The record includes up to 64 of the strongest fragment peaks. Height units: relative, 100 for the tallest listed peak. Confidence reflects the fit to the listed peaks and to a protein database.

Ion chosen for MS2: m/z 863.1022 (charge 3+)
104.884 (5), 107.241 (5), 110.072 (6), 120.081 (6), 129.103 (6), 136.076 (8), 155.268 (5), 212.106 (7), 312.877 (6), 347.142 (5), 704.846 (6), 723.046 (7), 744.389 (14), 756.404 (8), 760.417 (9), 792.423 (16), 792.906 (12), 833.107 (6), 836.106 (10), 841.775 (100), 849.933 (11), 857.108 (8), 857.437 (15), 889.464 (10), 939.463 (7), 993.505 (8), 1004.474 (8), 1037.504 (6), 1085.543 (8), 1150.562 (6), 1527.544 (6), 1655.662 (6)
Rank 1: EIDRLFDDTFRGFGFPALAM[+15.9949]PR - low, 60%
Annotation: parent-CH4SO(3+) (841.775), y14(2+) (792.423), parent-NH3(3+) (857.437), y15(2+) (849.933), b7 (889.464), y14-CH4SO(2+) (760.417), parent-H2O(3+) (857.108), b6-H2O (756.404), b8 (1004.474), b11(2+) (704.846), immonium F (120.081), y18(2+) (1037.504)

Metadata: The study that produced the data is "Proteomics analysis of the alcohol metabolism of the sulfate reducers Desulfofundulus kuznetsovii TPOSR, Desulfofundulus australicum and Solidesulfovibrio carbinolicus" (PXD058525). Recorded for this sample: material: cells; genotype: wild type; treatment: electron donor: methanol; dose: 20 mM; medium: sulfate basal medium with cobalt and vitamin B12; time: mid-exponential phase. The protein sample was treated with trypsin for digestion. Peptides were fragmented with HCD and the spectra were recorded on Orbitrap Exploris 480.